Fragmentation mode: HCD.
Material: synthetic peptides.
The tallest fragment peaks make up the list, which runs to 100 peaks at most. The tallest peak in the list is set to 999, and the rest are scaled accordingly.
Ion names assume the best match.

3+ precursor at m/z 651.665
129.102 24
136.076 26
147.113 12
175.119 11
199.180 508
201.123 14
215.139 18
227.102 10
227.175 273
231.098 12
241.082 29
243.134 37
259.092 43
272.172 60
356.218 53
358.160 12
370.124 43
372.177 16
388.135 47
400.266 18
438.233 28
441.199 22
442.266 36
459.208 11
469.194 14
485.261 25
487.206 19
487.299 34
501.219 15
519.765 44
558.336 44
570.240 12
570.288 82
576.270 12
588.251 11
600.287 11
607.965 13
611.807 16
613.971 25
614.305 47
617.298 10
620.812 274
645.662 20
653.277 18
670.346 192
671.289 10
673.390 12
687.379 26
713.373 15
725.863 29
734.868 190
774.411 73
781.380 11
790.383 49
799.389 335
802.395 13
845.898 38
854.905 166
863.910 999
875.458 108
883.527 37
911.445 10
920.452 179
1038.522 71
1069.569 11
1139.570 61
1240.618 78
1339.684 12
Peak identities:
- y1 +R, 175.119
- y2 +P, 272.172
- y3 +K, 400.266
- y4 +S, 487.299
- y5 +A, 558.336
- y6 +E, 687.379
- y7 +S, 774.411
- y8 +T, 875.458
- y8^2, 438.233
- y9 +Y, 1038.522
- y9^2, 519.765
- y10 +T, 1139.570
- y10^2, 570.288
- y11 +T, 1240.618
- y11^2, 620.812
- y12 +V, 1339.684
- y12^2, 670.346
- y13^2 +E, 734.868
- y14^2 +E, 799.389
- y15^2 +E, 863.910
- y16^2 +L, 920.452
- y16^3, 613.971
- b2 +LL, 227.175
- b3 +E, 356.218
- b4 +E, 485.261
- b5 +E, 614.305
- b6 +V, 713.373
- y11-H2O^2, 611.807
- y13-H2O^2, 725.863
- y14-H2O^2, 790.383
- y15-H2O^2, 854.905
- y16-H2O^2, 911.445
- a2, 199.180
- precursor-H2O^3, 645.662
- internal VT, 201.123
- internal LE-CO, 215.139
- internal EE-CO, 231.098
- internal EE-H2O, 241.082
- internal LE, 243.134
- internal EE, 259.092
- internal EEV, 358.160
- internal EEE-H2O, 370.124
- internal LEE, 372.177
- internal EEE, 388.135
- internal EEVT, 459.208
- internal EEEV, 487.206
- internal LEEE, 501.219
- imm. Y, 136.076
ID: LLEEEVTTYTSEASKPR - 0.99
Matched intensity: 93%
Bond coverage: 16 of 16
Measured neutral mass: 1951.973 Da
Order not shown by the fragments: none